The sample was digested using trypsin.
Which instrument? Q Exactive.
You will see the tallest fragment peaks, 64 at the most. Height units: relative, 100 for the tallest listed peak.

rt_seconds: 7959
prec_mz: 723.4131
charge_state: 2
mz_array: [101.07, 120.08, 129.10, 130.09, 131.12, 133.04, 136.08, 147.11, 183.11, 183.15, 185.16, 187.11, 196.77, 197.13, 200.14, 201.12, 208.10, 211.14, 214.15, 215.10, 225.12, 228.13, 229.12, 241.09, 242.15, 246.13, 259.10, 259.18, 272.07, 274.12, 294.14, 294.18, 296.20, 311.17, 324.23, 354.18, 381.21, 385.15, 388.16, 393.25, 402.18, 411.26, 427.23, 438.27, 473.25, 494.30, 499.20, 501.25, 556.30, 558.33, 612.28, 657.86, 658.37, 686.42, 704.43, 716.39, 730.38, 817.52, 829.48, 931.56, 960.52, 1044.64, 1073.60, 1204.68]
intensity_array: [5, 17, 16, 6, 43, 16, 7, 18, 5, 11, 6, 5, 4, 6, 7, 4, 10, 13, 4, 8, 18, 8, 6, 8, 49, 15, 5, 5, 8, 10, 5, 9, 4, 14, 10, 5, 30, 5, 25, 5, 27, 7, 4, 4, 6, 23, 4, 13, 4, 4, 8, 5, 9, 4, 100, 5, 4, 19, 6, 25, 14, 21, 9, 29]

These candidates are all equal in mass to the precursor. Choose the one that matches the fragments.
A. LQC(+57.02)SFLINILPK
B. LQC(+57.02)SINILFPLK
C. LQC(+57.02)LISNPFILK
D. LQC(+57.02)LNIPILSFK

Selected: D, LQC(+57.02)LNIPILSFK. In terms of matched b and y ions, the counts are 5 for A, 5 for B, 6 for C and 11 for D.

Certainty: 99%
Assigned peaks: 704.43 y6, 242.15 b2, 381.21 y3, 1204.68 y10, 402.18 b3, 388.16 internal-C(+57.02)LN, 931.56 y8, 494.30 y4, 1044.64 y9, 817.52 y7, 225.12 b2-NH3, 147.11 y1, 120.08 imm F, 133.04 imm C(cam), 129.10 y1-H2O, 246.13 internal-C(+57.02)L-CO, 211.14 internal-IP, 501.25 internal-C(+57.02)LNI, 183.15 internal-IP-CO, 324.23 internal-IPI, 274.12 internal-C(+57.02)L, 294.18 y2, 228.13 internal-LN, 612.28 b5-NH3, 200.14 internal-LN-CO, 411.26 internal-PILS, 130.09 y1-NH3, 101.07 imm Q, 183.11 internal-LS-H2O, 385.15 b3-NH3, 657.86 y11-H2O^2, 438.27 internal-LNIP, 686.42 y6-H2O, 201.12 internal-LS, 558.33 internal-PILSF, 214.15 a2